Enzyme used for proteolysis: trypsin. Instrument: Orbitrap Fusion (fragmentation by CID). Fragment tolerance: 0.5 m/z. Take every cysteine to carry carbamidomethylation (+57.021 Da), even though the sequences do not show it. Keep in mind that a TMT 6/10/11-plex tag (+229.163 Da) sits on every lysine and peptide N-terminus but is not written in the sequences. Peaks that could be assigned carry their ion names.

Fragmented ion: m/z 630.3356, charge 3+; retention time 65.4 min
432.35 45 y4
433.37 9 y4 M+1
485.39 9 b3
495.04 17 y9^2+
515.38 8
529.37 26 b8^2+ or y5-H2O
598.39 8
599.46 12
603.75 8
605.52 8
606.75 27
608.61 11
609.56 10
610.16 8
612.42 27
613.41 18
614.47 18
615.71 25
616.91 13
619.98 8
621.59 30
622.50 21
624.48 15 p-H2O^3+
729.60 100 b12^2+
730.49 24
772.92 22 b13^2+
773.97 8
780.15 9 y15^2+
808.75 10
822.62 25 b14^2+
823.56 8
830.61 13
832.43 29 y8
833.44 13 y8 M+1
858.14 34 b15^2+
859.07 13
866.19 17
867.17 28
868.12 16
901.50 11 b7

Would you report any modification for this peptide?
No, none.

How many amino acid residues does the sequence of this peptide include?
It contains 16 residues.

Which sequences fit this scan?
TGPSLSERPTSDSVAR
Confidence in the match: almost certain, 99%